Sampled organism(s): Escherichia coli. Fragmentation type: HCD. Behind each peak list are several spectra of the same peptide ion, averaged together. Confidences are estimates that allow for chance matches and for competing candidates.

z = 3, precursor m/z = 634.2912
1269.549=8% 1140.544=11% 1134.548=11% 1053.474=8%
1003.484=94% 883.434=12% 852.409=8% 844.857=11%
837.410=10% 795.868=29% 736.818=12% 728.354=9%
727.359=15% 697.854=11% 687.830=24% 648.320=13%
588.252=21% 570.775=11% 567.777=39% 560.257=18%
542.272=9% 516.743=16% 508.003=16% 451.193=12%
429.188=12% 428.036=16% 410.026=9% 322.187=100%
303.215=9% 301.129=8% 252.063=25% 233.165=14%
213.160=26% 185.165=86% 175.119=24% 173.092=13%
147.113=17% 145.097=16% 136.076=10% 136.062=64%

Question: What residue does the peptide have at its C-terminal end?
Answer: Arginine (R).

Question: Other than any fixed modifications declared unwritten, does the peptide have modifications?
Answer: Yes. Modification(s): phosphorylation on S9.

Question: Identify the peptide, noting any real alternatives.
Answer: VLSEPHHPS[Phospho]GELTDFR (very likely, 90%); VLSEPHHPSGELT[Phospho]DFR (long shot, 5%)
The peaks do not settle the modification site.

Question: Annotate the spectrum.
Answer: 175.12 y1, 185.17 a2, 213.16 b2, 322.19 y2, 451.19 int SEPH, 570.78 y10-98^2, 687.83 y12-98^2, 736.82 y12^2, 795.87 y14-98^2, 837.41 y7, 844.86 y14^2, 852.41 y15-98^2, 1003.48 y9-98, 1140.54 y10-98

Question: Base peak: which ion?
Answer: mz=322.187; ion=y2; description=the last 2 residues (FR), charge 1+